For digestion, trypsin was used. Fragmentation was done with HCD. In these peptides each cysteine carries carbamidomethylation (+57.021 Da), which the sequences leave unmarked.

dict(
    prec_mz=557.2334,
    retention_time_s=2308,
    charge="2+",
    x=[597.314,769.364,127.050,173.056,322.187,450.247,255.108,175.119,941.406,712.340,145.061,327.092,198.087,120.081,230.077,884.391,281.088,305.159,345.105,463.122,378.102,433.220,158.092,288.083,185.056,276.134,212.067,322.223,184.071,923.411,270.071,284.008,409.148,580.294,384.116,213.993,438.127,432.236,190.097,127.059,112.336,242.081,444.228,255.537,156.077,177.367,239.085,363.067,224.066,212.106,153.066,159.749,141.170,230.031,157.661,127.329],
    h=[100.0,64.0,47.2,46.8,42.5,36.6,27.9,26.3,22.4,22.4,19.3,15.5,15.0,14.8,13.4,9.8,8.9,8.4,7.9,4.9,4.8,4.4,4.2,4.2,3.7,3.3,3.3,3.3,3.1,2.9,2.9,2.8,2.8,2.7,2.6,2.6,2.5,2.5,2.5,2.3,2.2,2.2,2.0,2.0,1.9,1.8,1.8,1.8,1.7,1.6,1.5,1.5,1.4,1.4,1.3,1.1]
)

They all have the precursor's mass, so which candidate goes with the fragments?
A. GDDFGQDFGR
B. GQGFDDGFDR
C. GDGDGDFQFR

Result: C, GDGDGDFQFR.

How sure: very high
Fragment assignments: 175.12 is y1; 322.19 is y2; 450.25 is y3; 597.31 is y4; 712.34 is y5; 769.36 is y6; 884.39 is y7; 941.41 is y8; 173.06 is b2; 230.08 is b3; 345.11 is b4; 158.09 is y1-NH3; 305.16 is y2-NH3; 432.24 is y3-H2O; 433.22 is y3-NH3; 212.07 is b3-H2O; 327.09 is b4-H2O; 384.12 is b5-H2O; 145.06 is a2; 276.13 is int. FQ; 288.08 is int. DGD; 120.08 is immonium F